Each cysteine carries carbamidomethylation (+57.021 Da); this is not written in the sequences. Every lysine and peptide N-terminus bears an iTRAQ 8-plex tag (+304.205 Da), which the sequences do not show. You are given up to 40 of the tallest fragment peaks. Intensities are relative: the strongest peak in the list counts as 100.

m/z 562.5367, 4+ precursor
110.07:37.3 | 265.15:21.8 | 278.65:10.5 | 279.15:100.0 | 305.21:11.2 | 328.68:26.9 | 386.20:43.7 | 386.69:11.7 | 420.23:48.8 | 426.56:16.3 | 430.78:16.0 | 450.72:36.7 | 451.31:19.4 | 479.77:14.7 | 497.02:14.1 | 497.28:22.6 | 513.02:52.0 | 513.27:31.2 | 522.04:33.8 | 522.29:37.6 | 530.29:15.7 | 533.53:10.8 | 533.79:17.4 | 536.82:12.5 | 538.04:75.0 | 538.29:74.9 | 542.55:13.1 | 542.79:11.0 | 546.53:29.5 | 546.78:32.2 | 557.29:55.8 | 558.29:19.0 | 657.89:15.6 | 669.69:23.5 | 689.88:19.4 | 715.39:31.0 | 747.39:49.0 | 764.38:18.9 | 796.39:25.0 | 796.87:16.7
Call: DHVDELM[Oxidation]EIRAS[Phospho]K
Reliability: firm
Calculated mass: 2246.1228 Da | Precursor mass error: -2.3 ppm | Protein match: Ammonium transporter (PTTT1_LOCUS10125, A0A8J9X082) | Protein positions: 430-442 | Organism: Phaeodactylum tricornutum | Precursor neutral mass: 2246.118 Da | Residues whose order the peaks leave open: L6-E8, I9-S12
Identified fragments:
110.07:37.3 <imm(H)> | 265.15:21.8 <unknown> | 278.65:10.5 <unknown> | 279.15:100.0 <b(2)(2+)> | 305.21:11.2 <whole tag> | 328.68:26.9 <b(3)(2+)> | 386.20:43.7 <b(4)(2+)> | 386.69:11.7 <unknown> | 420.23:48.8 <b(1)> | 426.56:16.3 <unknown> | 430.78:16.0 <y(5)-98(2+)> | 450.72:36.7 <b(5)(2+)> | 451.31:19.4 <y(1)> | 479.77:14.7 <y(5)(2+)> | 497.02:14.1 <unknown> | 497.28:22.6 <unknown> | 513.02:52.0 <unknown> | 513.27:31.2 <unknown> | 522.04:33.8 <unknown> | 522.29:37.6 <unknown> | 530.29:15.7 <unknown> | 533.53:10.8 <unknown> | 533.79:17.4 <unknown> | 536.82:12.5 <unknown> | 538.04:75.0 <precursor-98(4+)> | 538.29:74.9 <precursor-98(4+)+i> | 542.55:13.1 <unknown> | 542.79:11.0 <unknown> | 546.53:29.5 <precursor-64(4+)> | 546.78:32.2 <precursor-64(4+)+i> | 557.29:55.8 <b(2)> | 558.29:19.0 <unknown> | 657.89:15.6 <unknown> | 669.69:23.5 <unknown> | 689.88:19.4 <y(9)-98(2+)> | 715.39:31.0 <unknown> | 747.39:49.0 <y(10)-98(2+)> | 764.38:18.9 <y(10)-64(2+)> | 796.39:25.0 <y(10)(2+)> | 796.87:16.7 <unknown>

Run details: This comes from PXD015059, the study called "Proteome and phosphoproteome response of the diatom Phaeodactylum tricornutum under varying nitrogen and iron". The origin of the sample is Phaeodactylum tricornutum. Sample conditions: material: cells. The sample was digested using trypsin. MS/MS acquired on LTQ Orbitrap Velos.